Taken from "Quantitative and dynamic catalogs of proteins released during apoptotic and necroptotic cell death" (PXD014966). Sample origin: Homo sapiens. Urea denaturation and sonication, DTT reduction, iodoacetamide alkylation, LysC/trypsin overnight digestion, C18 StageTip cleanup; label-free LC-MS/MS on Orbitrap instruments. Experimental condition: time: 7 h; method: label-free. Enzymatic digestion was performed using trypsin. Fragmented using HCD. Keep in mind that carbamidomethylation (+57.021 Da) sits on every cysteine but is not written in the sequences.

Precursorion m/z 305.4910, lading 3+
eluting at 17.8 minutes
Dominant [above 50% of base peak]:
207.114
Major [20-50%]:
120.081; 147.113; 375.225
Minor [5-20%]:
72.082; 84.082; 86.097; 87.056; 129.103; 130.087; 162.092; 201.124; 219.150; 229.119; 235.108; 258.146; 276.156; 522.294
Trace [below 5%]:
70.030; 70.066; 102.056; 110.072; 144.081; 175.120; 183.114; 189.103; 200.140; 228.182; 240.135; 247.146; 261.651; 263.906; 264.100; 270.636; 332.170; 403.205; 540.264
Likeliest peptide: FNIHNNR 60%
Interpreted peaks:
| m/z | ion |
|---|---|
| 86.097 | immonium L/I |
| 87.056 | immonium N |
| 110.072 | immonium H |
| 120.081 | immonium F |
| 175.120 | y1 |
| 270.636 | y4²⁺ |
| 403.205 | y3 |
| 540.264 | y4 |